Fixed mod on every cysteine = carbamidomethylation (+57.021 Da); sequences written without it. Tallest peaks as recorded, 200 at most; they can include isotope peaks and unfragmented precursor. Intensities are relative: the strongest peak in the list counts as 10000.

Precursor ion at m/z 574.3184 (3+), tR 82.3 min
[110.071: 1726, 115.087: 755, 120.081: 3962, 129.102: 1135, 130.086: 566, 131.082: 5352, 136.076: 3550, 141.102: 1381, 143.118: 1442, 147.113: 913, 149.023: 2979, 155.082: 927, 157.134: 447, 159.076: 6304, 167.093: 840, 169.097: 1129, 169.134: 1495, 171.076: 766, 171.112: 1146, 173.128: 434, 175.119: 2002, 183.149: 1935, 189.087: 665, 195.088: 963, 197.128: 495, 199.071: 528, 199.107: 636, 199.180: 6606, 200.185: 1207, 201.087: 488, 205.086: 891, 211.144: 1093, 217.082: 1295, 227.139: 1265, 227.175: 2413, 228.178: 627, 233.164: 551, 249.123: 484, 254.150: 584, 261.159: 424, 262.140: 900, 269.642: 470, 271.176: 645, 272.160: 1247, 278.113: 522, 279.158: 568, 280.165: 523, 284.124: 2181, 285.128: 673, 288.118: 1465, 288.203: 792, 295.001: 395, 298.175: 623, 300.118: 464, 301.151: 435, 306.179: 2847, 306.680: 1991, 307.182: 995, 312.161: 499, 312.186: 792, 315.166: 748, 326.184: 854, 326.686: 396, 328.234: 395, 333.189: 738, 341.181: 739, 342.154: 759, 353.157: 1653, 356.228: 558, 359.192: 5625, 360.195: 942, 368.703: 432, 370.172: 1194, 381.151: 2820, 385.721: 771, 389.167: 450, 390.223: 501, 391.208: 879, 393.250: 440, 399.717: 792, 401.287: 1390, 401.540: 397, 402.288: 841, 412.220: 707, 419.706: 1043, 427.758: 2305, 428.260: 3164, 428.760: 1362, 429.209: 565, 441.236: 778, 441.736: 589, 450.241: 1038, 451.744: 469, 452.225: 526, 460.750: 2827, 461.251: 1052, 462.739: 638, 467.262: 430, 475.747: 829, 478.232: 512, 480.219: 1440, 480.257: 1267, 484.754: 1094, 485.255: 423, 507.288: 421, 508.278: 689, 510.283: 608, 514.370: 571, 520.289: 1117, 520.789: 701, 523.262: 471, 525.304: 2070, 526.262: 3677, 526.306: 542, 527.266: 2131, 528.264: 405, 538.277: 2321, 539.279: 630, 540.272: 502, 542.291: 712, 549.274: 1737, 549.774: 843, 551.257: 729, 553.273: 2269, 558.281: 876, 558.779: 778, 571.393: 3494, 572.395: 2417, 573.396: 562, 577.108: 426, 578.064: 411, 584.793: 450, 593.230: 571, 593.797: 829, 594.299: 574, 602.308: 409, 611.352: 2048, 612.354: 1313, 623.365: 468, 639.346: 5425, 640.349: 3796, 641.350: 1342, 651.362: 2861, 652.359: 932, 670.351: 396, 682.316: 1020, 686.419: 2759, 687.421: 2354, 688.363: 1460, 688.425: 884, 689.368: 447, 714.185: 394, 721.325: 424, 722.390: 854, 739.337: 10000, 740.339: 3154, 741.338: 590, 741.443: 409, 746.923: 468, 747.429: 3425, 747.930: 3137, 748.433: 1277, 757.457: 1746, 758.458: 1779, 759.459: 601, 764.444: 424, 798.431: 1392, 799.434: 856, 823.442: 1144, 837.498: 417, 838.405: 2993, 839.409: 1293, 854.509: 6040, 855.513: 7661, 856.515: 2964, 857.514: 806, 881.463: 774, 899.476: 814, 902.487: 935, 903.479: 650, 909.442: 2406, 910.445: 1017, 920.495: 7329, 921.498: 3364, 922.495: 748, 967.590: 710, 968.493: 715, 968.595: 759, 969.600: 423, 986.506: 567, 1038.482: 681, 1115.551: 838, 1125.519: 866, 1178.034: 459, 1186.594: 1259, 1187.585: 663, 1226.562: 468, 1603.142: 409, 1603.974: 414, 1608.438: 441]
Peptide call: PLSINYLPTK(gg)FSAR
Reliability: 98%
Mass error: +1.5 ppm; Share of listed intensity explained: 15%; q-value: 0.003; Protein's organism: Phaffia rhodozyma; Order not shown by the fragments: P1-L2, I4-N5, S12-A13
Identified fragments: y1+ at 175.119, y3+ at 333.189, y4+ at 480.257, y5+ at 722.390, y6+ at 823.442, y6++ at 412.220, y7+ at 920.495, y7++ at 460.750, b2+ at 211.144, b3+ at 298.175, b5+ at 525.304, b6+ at 688.363, y7-H2O+ at 902.487, y7-H2O++ at 451.744, b3-H2O+ at 280.165, b4-H2O+ at 393.250, b5-H2O+ at 507.288, b5-NH3+ at 508.278, b6-H2O+ at 670.351, a2+ at 183.149, immonium F at 120.081, immonium Y at 136.076, y7++ isotope at 461.251, b5+ isotope at 526.306, b6+ isotope at 689.368, y7+ isotope at 921.498, y7+ 2nd isotope at 922.495

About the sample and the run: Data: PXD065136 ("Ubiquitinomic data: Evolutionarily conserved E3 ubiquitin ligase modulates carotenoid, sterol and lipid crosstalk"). Taxon: Phaffia rhodozyma. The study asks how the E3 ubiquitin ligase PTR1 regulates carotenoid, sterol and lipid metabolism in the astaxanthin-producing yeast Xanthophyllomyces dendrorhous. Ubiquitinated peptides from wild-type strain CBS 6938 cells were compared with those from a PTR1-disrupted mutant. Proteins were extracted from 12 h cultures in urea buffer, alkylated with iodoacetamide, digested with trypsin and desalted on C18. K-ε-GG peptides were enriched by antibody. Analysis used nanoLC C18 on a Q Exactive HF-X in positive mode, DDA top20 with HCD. Sample details: strain: CBS 6938; material: cells; time: 12 h culture; extract: K-ε-GG ubiquitin remnant peptide enrichment. Proteins were subjected to digestion with trypsin. MS2 spectra: HCD, acquired on Q Exactive HF-X.